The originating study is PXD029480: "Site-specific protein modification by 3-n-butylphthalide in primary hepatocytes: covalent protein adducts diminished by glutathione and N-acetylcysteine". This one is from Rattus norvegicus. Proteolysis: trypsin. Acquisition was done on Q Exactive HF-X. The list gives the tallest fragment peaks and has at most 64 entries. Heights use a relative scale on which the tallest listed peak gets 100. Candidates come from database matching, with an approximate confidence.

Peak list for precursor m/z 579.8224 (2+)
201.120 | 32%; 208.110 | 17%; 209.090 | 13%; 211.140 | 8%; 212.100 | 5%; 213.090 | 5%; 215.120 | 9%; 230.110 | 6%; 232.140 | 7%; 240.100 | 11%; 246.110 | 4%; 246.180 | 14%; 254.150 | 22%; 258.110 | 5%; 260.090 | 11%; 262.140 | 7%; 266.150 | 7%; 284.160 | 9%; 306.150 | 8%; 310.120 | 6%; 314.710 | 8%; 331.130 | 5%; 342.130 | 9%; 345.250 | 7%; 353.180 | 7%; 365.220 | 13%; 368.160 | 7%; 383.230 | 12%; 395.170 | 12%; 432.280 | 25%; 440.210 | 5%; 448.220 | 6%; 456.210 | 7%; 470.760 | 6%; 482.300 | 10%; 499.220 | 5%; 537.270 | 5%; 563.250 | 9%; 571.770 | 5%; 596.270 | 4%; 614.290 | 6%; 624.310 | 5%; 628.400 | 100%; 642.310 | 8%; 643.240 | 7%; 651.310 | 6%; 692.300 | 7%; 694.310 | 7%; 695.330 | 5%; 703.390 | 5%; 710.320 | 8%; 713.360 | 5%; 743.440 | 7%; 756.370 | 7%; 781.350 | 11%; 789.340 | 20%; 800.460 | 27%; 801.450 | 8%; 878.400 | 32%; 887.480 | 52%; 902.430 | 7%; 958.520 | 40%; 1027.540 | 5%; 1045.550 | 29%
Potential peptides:
- LSASGDPVSVVK (99%)
PTMs: none
Elemental formula: C50H87N13O18
Precursor mass error: +0.9 ppm
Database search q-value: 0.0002
Measured neutral mass: 1157.630 Da
Peptide ends: one end was not made by the enzyme
Stretches of unproven order: P7-V8, V11-K12
Identified fragments:
ion	m/z
y2	246.180
y3	345.250
y4	432.280
y6	628.400
y6^2	314.710
y7	743.440
y8	800.460
y9	887.480
y10	958.520
y11	1045.550
b2	201.120
y10-H2O^2	470.760
y11-H2O	1027.540
b3-H2O	254.150
internal-SAS	246.110
internal-PVS-H2O	266.150
internal-PVS	284.160
internal-PVSV	383.230
internal-PVSVV	482.300